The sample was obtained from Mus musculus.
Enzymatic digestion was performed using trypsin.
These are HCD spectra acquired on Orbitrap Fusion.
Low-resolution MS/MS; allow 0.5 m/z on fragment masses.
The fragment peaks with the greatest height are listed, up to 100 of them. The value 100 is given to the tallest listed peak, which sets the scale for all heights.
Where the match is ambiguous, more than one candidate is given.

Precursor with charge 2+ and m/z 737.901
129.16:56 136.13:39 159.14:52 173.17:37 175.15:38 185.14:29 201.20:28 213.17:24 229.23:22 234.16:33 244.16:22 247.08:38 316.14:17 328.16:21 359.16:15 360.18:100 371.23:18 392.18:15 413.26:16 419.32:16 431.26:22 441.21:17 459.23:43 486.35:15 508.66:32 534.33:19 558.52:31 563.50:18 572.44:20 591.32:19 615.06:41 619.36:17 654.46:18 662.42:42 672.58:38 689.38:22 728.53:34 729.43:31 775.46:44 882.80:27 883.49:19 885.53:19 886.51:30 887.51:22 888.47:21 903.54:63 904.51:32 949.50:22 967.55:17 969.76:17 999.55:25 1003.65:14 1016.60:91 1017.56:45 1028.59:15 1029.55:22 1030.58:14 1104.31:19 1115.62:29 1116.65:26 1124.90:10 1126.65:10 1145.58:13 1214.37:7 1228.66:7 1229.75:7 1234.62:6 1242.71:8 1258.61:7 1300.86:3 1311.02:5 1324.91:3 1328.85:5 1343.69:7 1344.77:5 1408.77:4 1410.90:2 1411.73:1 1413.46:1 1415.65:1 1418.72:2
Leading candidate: MDLVLQLKDNASK
Conf.: 0.99
Competing matches: none
Molecular formula: C63H111N17O21S; Calculated mass: 1473.7861 Da; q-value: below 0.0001; From protein: Inositol 1,4,5-trisphosphate-gated calcium channel ITPR3 (Itpr3, P70227); Location: 1985-1997; Protein's organism: Mus musculus
Ion assignments:
- y2, 234.16
- y4, 419.32
- y5, 534.33
- y6, 662.42
- y7, 775.46
- y8, 903.54
- y9, 1016.60
- y9++, 508.66
- y10, 1115.62
- y10++, 558.52
- y11, 1228.66
- y11++, 615.06
- y12, 1343.69
- y12++, 672.58
- b2, 247.08
- b3, 360.18
- b4, 459.23
- b5, 572.44
- b12, 1328.85
- y1-H2O, 129.16
- y8-H2O, 885.53
- y8-NH3, 886.51
- y9-NH3, 999.55
- b4-H2O, 441.21
- a4, 431.26
- a9, 1028.59
- a12, 1300.86
- y8 isotope, 904.51
- y9 isotope, 1017.56
- y11 isotope, 1229.75
- y12 isotope, 1344.77